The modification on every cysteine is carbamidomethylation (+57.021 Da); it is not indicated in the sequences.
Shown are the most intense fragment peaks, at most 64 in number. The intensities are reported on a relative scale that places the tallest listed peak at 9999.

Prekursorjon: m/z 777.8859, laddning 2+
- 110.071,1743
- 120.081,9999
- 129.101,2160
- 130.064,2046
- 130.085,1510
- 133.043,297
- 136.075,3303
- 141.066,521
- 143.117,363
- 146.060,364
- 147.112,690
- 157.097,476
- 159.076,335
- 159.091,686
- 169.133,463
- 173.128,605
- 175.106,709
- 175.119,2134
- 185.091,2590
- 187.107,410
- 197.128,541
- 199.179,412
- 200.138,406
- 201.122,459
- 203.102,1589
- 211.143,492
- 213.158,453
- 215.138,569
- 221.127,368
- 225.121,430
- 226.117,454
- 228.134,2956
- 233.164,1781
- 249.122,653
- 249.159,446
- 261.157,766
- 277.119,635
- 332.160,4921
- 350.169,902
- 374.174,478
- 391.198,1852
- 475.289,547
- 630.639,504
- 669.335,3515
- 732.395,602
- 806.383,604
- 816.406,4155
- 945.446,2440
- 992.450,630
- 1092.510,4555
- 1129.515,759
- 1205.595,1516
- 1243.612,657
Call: TTFLFEFPFYSR
How sure: very strong, 99%
Modified residues: none | Formula: C78H103N15O19 | Matched intensity: 63% | Bond coverage: 7 of 11 | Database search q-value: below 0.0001 | Measured neutral mass: 1553.757 Da
Peak assignments: 175.119 -> y1, 669.335 -> y5, 816.406 -> y6, 945.446 -> y7, 1092.510 -> y8, 1205.595 -> y9, 203.102 -> b2, 350.169 -> b3, 185.091 -> b2-H2O, 332.160 -> b3-H2O, 175.106 -> a2, 221.127 -> int TF-CO, 233.164 -> int FL-CO, 249.122 -> int TF, 261.157 -> int FL, 277.119 -> int FE, 120.081 -> immonium F, 136.075 -> immonium Y

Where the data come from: The sample was taken from Glycine max. The proteins were cleaved with trypsin. Instrument of acquisition: Q Exactive HF.